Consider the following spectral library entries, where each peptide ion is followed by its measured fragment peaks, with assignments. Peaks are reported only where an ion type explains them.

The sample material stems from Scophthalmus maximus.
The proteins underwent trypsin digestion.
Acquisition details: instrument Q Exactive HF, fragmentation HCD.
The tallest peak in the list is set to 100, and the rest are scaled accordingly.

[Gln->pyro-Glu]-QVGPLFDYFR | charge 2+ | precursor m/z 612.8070
peak 120.081 I=24 <F immonium>
peak 127.087 I=12 <GP-CO internal>
peak 129.102 I=9 <VG-CO internal>
peak 136.076 I=8 <Y immonium>
peak 155.082 I=18 <GP internal>
peak 157.098 I=3 <VG internal>
peak 175.119 I=16 <y1>
peak 183.113 I=6 <a2>
peak 183.149 I=14 <PL-CO internal>
peak 211.109 I=4 <b2>
peak 211.144 I=8 <PL internal>
peak 268.166 I=6 <GPL internal>
peak 305.161 I=4 <y2-NH3>
peak 322.187 I=11 <y2>
peak 337.187 I=16 <a4>
peak 365.182 I=16 <b4>
peak 450.271 I=28 <a5>
peak 478.265 I=11 <b5>
peak 479.248 I=11 <y7++>
peak 485.250 I=26 <y3>
peak 507.759 I=3 <y8++>
peak 583.255 I=3 <y4-NH3>
peak 600.277 I=57 <y4>
peak 730.323 I=3 <y5-NH3>
peak 747.345 I=100 <y5>
peak 860.426 I=21 <y6>
peak 957.484 I=7 <y7>
ID confidence: firm, 99%

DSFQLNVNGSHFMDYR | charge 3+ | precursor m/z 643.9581
peak 110.071 I=15 <H immonium>
peak 120.081 I=100 <F immonium>
peak 136.076 I=14 <Y immonium>
peak 175.072 I=15 <a2>
peak 175.119 I=12 <y1>
peak 203.066 I=12 <b2>
peak 228.134 I=10 <LN internal>
peak 276.135 I=17 <FQ internal>
peak 332.124 I=14 <b3-H2O>
peak 338.182 I=64 <y2>
peak 563.740 I=14 <y9++>
peak 584.248 I=6 <y4>
peak 613.274 I=11 <y10++>
peak 670.291 I=23 <y11++>
peak 726.840 I=29 <y12++>
peak 731.317 I=12 <y5>
peak 782.356 I=14 <y13-NH3++>
peak 868.380 I=9 <y6>
peak 869.368 I=5 <b15-H2O++>
peak 955.424 I=6 <y7>
peak 1012.438 I=10 <y8>
peak 1126.463 I=19 <y9>
peak 1225.546 I=7 <y10>
peak 1226.546 I=7 <y10 isotope>
ID confidence: firm, 99%